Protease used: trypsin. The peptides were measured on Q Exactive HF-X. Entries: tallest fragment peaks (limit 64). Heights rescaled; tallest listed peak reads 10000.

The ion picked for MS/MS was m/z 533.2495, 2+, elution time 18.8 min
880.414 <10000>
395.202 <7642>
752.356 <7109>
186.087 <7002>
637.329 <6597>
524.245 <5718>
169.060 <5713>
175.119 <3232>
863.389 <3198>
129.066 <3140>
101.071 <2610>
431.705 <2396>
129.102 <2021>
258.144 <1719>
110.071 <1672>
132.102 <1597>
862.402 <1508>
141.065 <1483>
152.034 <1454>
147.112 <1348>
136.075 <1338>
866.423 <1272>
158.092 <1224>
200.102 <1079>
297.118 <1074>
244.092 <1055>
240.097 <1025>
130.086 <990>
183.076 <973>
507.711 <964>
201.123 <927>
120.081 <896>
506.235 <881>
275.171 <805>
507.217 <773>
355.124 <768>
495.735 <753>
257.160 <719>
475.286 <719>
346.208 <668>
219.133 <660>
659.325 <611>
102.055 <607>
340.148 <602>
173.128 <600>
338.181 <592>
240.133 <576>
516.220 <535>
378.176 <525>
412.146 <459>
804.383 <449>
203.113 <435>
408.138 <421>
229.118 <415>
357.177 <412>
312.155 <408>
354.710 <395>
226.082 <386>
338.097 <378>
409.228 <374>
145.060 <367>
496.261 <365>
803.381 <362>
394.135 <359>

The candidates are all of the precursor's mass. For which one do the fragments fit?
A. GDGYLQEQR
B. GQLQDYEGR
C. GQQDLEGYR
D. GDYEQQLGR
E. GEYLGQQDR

Answer: C
Number of matched b and y ions: 1 for A, 4 for B, 8 for C, 1 for D and 1 for E.

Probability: 99%
Peak identities: {"101.071": "immonium Q", "102.055": "immonium E", "136.075": "immonium Y", "158.092": "a2", "169.060": "b2-NH3", "175.119": "y1", "186.087": "b2", "201.123": "int. DL-CO", "229.118": "int. DL", "244.092": "int. QD", "297.118": "b3-NH3", "338.181": "y2", "357.177": "int. QDL", "378.176": "y3-NH3", "395.202": "y3", "412.146": "b4-NH3", "431.705": "y7-H2O^2+", "495.735": "y8-H2O^2+", "506.235": "y4-H2O", "507.217": "y4-NH3", "524.245": "y4", "637.329": "y5", "752.356": "y6", "862.402": "y7-H2O", "863.389": "y7-NH3", "880.414": "y7"}